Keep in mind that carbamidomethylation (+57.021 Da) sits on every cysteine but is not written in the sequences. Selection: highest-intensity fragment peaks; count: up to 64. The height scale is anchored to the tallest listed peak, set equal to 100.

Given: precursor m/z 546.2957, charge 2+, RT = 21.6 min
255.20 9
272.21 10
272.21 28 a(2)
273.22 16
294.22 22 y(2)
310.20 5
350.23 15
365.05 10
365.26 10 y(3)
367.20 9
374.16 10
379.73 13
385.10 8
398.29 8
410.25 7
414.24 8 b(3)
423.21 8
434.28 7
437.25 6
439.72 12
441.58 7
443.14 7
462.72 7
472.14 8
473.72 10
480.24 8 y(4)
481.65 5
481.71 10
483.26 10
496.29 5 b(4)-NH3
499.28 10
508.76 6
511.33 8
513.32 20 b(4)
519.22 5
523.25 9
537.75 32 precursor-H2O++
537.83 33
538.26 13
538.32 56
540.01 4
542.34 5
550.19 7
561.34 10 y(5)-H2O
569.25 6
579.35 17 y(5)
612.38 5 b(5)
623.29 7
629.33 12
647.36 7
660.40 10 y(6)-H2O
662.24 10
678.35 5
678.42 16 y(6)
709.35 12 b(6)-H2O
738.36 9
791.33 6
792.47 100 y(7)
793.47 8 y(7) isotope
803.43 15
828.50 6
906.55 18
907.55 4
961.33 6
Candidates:
* WINVVDAFK (near certain)
PTMs: none
Elemental formula: C53H78N12O13
Calculated monoisotopic mass: 1090.5811 Da
Intensity explained: 39%
Cleavages seen: 6 of 8
Source protein: Cys-Gly metallodipeptidase DUG1 (DUG1, P43616)
Protein positions: 145-153
Taxon: Saccharomyces cerevisiae
Termini: one end was not made by the enzyme

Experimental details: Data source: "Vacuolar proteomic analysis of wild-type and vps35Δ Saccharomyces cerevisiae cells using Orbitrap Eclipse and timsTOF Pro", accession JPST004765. Organism of origin: Saccharomyces cerevisiae. Label-free proteomics of vacuoles isolated from wild-type and vps35Δ (retromer-deficient) Saccharomyces cerevisiae BY4741 cells harvested at stationary phase. The aim is to identify retromer cargoes that accumulate on vacuoles when retromer fails and that promote vacuolar membrane curvature linked to lipid droplet degradation. Experimental condition: strain: BY4741; material: isolated vacuoles; genotype: wild type; time: stationary phase. Protease: trypsin. Fragments were measured at unit resolution, so match them within 0.5 m/z.